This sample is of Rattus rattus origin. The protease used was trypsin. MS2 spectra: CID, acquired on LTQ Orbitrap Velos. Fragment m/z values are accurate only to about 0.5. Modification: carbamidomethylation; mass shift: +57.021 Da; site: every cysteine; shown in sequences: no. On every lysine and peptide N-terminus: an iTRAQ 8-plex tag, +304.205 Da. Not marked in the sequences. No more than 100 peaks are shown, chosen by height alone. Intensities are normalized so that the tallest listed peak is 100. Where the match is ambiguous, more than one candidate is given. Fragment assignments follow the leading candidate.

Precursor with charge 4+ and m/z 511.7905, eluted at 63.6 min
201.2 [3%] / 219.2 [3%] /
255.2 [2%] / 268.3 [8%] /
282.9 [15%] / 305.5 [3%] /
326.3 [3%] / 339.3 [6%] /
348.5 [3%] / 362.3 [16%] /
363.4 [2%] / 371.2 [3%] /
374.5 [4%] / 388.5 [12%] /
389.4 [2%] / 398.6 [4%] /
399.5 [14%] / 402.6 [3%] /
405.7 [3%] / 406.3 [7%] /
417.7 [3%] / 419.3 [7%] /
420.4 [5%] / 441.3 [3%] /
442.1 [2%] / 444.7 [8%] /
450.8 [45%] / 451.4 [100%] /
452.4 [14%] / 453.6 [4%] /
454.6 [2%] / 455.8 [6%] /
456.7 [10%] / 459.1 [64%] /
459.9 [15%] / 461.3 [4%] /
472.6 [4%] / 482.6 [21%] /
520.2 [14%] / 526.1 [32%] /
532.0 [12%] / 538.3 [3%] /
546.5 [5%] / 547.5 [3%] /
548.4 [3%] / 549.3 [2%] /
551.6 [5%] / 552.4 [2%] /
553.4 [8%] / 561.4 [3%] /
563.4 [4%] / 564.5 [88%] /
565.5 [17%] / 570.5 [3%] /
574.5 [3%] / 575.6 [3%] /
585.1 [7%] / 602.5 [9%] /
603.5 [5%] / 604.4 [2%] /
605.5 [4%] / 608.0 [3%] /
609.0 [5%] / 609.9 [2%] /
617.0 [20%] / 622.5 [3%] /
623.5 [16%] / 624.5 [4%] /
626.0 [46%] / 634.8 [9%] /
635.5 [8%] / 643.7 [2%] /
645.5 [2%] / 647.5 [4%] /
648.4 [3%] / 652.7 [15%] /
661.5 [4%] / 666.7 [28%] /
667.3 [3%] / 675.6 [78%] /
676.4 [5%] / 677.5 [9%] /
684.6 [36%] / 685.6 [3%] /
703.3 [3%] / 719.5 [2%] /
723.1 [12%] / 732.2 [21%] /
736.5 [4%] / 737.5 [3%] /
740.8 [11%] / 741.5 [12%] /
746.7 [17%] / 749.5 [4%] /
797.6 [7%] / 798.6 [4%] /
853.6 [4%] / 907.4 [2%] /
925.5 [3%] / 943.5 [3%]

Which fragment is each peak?
451.4 y1 +K, 564.5 y2 +I, 282.9 y2^2+, 677.5 y3 +L, 652.7 y9^2+, 746.7 y11^2+ +ST, 406.3 b1 +T, 553.4 b2 +M[+15.9949], 741.5 b4 +ST, 943.5 b6 +SD, 634.8 b9^2+ +PVE, 684.6 b10^2+ +V, 740.8 b11^2+ +L, 626.0 b9-H2O^2+, 675.6 b10-H2O^2+, 732.2 b11-H2O^2+, 452.4 y1 M+1, 565.5 y2 M+1

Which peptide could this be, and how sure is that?
1. TM[+15.9949]STSDPVEVLIK [99%]